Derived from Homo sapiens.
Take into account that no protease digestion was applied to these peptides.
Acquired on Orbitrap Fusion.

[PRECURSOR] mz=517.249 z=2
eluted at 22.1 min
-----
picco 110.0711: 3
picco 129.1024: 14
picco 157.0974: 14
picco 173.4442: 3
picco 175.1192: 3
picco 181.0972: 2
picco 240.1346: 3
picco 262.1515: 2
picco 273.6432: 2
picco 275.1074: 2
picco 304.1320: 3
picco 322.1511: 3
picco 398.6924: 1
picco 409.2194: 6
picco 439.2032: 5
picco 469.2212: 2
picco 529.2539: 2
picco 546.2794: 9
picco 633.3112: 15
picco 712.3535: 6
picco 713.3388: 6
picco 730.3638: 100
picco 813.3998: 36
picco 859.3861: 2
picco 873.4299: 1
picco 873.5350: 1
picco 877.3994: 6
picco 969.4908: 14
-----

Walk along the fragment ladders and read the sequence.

Precursor (2+) at m/z 517.249: neutral mass 1032.483 Da.

The y ladder begins at 19.018 (water plus a proton) and is read from the C-terminus:
y1 175.1192: +156.1014 = R
y2 262.1515: +87.0323 = S
y3 409.2194: +147.0679 = F
y4 546.2794: +137.0600 = H
y5 633.3112: +87.0318 = S
y6 730.3638: +97.0526 = P
y7 877.3994: +147.0356 = M(+15.99)
Last y -> MH+ (whole peptide): 156.09 = a mass that would fit R, or G + V

Series: b; read from: N-terminus; start: a proton (1.007):
b 157.0974: +156.0901 = a mass that would fit R, or G + V
b 304.1320: +147.0346 = M(+15.99)
b 859.3861: +555.2541 = an unread stretch
From the last b ion up to MH+ less water: 156.09 = R

Sequence with mass gaps: [156.0901 Da]M[Oxidation]PSHFSR.

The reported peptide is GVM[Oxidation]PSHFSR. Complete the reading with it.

The gap of 156.0901 is GV, calculated 156.090.
Whole peptide: calculated 1032.481 Da, measured 1032.483.

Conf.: confident, 99%
Interpreted peaks: Imm-H = 110.0711; a2 = 129.1024; b2 = 157.0974; y1 = 175.1192; b3-CH4SO = 240.1346; y2 = 262.1515; y4++ = 273.6432; b3 = 304.1320; int PSH = 322.1511; y3 = 409.2194; y7++ = 439.2032; int PSHF = 469.2212; y4-NH3 = 529.2539; y4 = 546.2794; y5 = 633.3112; y6-H2O = 712.3535; y6-NH3 = 713.3388; y6 = 730.3638; y7-CH4SO = 813.3998; b8 = 859.3861; y7 = 877.3994